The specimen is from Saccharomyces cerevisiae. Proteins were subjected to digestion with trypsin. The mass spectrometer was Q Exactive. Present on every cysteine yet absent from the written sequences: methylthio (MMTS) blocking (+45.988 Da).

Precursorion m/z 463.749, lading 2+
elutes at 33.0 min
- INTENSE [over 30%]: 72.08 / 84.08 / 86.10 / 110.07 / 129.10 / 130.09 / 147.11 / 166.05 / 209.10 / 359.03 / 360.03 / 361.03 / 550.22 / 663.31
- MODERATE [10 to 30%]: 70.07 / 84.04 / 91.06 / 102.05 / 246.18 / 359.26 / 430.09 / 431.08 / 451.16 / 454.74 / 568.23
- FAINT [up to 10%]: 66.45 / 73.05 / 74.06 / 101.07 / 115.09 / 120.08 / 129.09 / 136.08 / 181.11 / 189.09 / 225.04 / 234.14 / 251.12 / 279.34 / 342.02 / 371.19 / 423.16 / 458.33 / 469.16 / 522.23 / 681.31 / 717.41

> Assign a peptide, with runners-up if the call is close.
ESDHVLVK
Conf.: probable

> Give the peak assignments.
y1 147.11, immonium K-NH3 84.08, y1-H2O 129.10, y1-NH3 130.09, immonium L/I 86.10, immonium V 72.08, b5-H2O 550.22, b6-H2O 663.31, immonium H 110.07, prec-H2O(2+) 454.74, immonium E-H2O 84.04, b4-H2O 451.16, a1 102.05, b5 568.23, y3 359.26, y2 246.18, b6 681.31, y4 458.33, b4 469.16, a2 189.09

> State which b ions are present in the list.
b4, b5 and b6.

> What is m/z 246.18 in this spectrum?
m/z 246.18 corresponds to y2, i.e. the last 2 residues (VK), charge 1+.

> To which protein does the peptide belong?
Protein-S-isoprenylcysteine O-methyltransferase (STE14, P32584), residues 156 to 163.